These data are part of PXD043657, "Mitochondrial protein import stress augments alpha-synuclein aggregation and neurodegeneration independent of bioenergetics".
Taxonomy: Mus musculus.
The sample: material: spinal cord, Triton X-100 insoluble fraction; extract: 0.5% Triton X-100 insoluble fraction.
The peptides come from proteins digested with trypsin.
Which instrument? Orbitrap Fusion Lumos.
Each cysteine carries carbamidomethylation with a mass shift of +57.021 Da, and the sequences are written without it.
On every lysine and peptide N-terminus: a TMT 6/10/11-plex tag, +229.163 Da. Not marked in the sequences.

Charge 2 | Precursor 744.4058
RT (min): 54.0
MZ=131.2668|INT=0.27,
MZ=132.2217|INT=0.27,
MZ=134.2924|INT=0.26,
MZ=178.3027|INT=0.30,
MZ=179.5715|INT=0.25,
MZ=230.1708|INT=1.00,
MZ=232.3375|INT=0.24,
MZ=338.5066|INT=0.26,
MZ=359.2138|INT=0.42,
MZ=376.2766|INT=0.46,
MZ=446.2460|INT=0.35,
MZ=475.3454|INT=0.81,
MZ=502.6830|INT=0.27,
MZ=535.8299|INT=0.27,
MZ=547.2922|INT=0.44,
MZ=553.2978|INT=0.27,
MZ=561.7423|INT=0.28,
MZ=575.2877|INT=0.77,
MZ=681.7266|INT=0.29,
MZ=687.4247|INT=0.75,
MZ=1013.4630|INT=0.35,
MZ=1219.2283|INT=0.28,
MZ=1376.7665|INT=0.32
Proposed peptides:
1. ESEPEPDVK	0.99
Molecular formula: C59[13C]8H108N12[15N]2O23 | Calculated mass: 1486.7921 Da | Error: +3.3 ppm | Backbone bonds with an ion: 6 of 8 | Precursor neutral mass: 1486.797 Da | Order not fixed by the main ion series: P4-E5, P6-D7
Fragment ions: 230.1708 (tag ion); 359.2138 (b1); 376.2766 (y1); 446.2460 (b2); 475.3454 (y2); 547.2922 (a3); 575.2877 (b3); 687.4247 (y4); 1013.4630 (b7)